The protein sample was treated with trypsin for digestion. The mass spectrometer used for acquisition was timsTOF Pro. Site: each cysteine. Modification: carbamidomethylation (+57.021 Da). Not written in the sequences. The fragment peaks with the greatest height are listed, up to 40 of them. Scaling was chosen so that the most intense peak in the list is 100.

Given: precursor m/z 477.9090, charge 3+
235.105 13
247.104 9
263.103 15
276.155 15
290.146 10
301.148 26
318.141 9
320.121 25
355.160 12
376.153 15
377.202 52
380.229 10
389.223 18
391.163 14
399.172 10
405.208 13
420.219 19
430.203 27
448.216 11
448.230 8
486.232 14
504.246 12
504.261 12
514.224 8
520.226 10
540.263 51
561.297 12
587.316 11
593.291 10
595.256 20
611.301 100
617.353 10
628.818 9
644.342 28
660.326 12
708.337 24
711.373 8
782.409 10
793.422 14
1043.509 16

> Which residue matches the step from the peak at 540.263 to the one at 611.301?
The peaks are 71.038 apart, matching alanine (A) with residue mass 71.037.

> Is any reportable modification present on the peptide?
Yes, namely oxidation on M2.

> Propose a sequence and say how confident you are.
1. IM(+15.99)KDFGLAYTEK	secure, 99%

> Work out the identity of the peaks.
611.301 -> y5, 377.202 -> y3, 540.263 -> y4, 644.342 -> b6-64, 320.121 -> internal DFG, 708.337 -> b6, 389.223 -> b3, 1043.509 -> y9, 263.103 -> internal DF, 276.155 -> y2, 391.163 -> internal M(+15.99)KD, 486.232 -> b4-18, 235.105 -> internal AY, 504.246 -> b4, 587.316 -> b5-64, 448.216 -> internal KDFG, 593.291 -> y5-18

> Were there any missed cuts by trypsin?
1, located after K3.

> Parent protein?
Vitellogenin (vtg1, Q92093, Oncorhynchus mykiss), residues 192 to 203; it is shared, with other genes numbering 46.